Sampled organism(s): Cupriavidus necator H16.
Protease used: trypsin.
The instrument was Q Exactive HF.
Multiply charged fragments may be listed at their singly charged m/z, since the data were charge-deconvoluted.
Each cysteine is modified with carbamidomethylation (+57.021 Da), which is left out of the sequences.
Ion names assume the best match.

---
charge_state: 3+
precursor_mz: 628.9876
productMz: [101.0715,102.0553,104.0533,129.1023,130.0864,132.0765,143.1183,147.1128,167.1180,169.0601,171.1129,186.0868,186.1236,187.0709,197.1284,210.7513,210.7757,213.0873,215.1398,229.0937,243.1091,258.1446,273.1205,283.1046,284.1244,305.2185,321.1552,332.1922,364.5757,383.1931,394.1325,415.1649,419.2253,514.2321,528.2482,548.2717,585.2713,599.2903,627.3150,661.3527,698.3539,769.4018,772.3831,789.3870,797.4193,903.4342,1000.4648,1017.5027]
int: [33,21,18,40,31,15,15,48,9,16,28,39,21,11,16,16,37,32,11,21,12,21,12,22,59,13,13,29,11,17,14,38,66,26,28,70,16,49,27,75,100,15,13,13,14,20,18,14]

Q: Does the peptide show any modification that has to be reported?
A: None.

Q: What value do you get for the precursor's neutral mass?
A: 1883.941 Da, obtained as 3 × (m/z − 1.00728).

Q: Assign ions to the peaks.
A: 147.1128 = y1 +K, 332.1922 = y3 +GQ, 419.2253 = y4 +S, 548.2717 = y5 +E, 661.3527 = y6 +L, 1017.5027 = y9 +NNQ, 197.1284 = b2 +VP, 383.1931 = b4 +DA, 514.2321 = b5 +M, 627.3150 = b6 +I, 698.3539 = b7 +A, 797.4193 = b8 +V, 129.1023 = y1-H2O, 130.0864 = y1-NH3, 258.1446 = y2-NH3, 772.3831 = y7-NH3, 1000.4648 = y9-NH3, 143.1183 = int AV-CO, 171.1129 = int AV, 186.0868 = int AN, 187.0709 = int DA, 213.0873 = int PD, 229.0937 = int NN, 243.1091 = int NQ, 273.1205 = int SGQ, 284.1244 = int PDA, 415.1649 = int PDAM, 528.2482 = int PDAMI, 599.2903 = int PDAMIA, 101.0715 = imm Q, 102.0553 = imm E, 104.0533 = imm M

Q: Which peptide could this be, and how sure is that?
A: VPDAMIAVANNQLESGQK [0.99]

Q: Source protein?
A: Cell division coordinator CpoB (cpoB, Q0K7W7), residues 204 to 221 (not unique: other genes encoding it, 1).